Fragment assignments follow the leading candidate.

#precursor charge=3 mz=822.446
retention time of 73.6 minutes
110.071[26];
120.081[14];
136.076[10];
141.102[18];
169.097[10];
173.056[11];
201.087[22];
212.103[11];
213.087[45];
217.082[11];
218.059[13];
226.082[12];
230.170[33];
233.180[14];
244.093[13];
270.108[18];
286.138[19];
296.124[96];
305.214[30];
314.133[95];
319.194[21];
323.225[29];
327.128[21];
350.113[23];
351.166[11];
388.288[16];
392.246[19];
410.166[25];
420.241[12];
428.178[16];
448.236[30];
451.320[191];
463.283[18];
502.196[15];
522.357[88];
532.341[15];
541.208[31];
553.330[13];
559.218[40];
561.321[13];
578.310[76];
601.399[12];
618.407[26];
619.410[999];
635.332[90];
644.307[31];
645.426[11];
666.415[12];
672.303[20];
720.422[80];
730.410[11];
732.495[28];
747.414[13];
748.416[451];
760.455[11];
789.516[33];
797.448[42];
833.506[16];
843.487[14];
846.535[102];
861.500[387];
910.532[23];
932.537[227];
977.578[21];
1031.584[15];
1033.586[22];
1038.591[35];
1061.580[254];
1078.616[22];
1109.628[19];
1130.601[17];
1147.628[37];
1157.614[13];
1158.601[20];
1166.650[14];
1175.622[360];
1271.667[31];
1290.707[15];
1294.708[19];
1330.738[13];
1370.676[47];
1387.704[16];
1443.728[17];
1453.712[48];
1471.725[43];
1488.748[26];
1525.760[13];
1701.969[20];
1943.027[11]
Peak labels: 451.320 = y(1), 522.357 = y(2), 619.410 = y(3), 732.495 = y(4), 789.516 = y(5), 846.535 = y(6), 977.578 = y(7), 1078.616 = y(8), 1290.707 = y(10), 392.246 = b(1), 463.283 = b(2), 578.310 = b(3), 635.332 = b(4), 748.416 = b(5), 861.500 = b(6), 932.537 = b(7), 1061.580 = b(8), 1175.622 = b(9), 1387.704 = b(11), 1488.748 = b(12), 601.399 = y(3)-H2O, 730.410 = b(5)-H2O, 843.487 = b(6)-H2O, 1157.614 = b(9)-H2O, 1158.601 = b(9)-NH3, 1370.676 = b(11)-NH3, 1471.725 = b(12)-NH3, 720.422 = a(5), 833.506 = a(6), 1033.586 = a(8), 1147.628 = a(9), 141.102 = PA-CO internal, 169.097 = PA internal, 173.056 = DG internal, 201.087 = AE internal, 212.103 = NP internal, 213.087 = PD internal, 217.082 = DT internal, 226.082 = EN-H2O internal, 244.093 = EN internal, 286.138 = DGI internal, 296.124 = PDT-H2O internal, 314.133 = PDT internal, 327.128 = NPD internal, 428.178 = NPDT internal, 502.196 = PDTMG internal, 559.218 = PDTMGG internal, 305.214 = tag ion
Sequence: (+304.21)-SADGIIAENPDTMGGIPAK(+304.21) - 99%
Modifications: a TMTpro tag on the N-terminus and a TMTpro tag on K19 | Elemental formula: C94[13C]14H179N23[15N]4O35S | Theoretical neutral mass: 2464.3129 Da | Matched intensity: 84% | Cleavages seen: 17 of 18 | Taxon: Rattus norvegicus | Order not shown by the fragments: P10-D11

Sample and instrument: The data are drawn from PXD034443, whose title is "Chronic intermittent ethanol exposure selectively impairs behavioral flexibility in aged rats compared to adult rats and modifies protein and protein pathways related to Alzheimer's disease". Material from Rattus norvegicus was analysed. Sample details: material: hippocampus; time: young adult (8 weeks old at start); tmt mix: ethanol gavage and water gavage rats; fraction: 19. The peptides come from proteins digested with trypsin. Source instrument: Q Exactive HF.